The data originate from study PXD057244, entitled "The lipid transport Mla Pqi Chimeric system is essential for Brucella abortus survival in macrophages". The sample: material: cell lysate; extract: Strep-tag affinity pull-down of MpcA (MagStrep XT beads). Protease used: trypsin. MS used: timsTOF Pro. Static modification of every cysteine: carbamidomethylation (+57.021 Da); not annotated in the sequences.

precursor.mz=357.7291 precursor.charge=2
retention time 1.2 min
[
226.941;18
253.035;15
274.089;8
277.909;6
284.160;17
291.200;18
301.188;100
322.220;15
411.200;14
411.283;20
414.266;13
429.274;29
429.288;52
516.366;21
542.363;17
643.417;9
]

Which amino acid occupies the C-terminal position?
The residue is lysine (K).

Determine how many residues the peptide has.
Residues: 7.

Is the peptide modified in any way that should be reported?
No modification to report.

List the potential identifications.
ATLKPGK
Estimated probability: 99%

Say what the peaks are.
* 301.188 = y3
* 429.288 = y4
* 542.363 = y5
* 643.417 = y6
* 414.266 = b4
* 284.160 = y3-17

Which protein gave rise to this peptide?
Lipoprotein, hypothetical (BruAb1_1521, Q57BY5), residues 60 to 66.